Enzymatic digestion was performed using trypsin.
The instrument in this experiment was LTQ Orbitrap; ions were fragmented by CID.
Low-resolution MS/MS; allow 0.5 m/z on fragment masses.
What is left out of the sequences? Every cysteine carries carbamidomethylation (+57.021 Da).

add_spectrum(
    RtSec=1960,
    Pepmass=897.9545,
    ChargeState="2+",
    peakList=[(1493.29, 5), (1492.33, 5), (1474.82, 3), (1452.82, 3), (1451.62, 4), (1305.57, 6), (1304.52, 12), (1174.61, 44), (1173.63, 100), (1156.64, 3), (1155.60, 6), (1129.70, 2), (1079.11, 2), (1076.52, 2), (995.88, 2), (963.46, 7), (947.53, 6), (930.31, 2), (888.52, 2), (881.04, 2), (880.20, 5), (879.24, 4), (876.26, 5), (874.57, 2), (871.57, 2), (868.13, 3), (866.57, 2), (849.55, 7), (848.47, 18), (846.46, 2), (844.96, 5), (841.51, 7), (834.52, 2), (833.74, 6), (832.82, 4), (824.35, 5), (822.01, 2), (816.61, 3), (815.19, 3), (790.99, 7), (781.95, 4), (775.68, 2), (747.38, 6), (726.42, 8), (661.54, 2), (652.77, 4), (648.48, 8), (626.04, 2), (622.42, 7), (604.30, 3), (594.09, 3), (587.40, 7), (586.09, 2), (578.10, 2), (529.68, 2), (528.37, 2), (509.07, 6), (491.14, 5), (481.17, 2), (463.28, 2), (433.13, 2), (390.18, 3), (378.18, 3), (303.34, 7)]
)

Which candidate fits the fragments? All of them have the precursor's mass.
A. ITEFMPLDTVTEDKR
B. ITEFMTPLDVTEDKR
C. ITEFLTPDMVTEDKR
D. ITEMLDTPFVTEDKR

A
The b and y ion matches total 19 for A, 14 for B, 12 for C and 9 for D.

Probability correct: 99%
Assignments: 303.34 [y2]; 648.48 [y5]; 747.38 [y6]; 848.47 [y7]; 963.46 [y8]; 1173.63 [y10]; 587.40 [y10^2+]; 1304.52 [y11]; 1451.62 [y12]; 726.42 [y12^2+]; 790.99 [y13^2+]; 841.51 [y14^2+]; 491.14 [b4]; 622.42 [b5]; 947.53 [b8]; 1155.60 [y10-H2O]; 604.30 [b5-H2O]; 1129.70 [b10-H2O]; 1474.82 [b13-H2O]; 849.55 [y7 M+1]; 1174.61 [y10 M+1]; 1305.57 [y11 M+1]; 1452.82 [y12 M+1]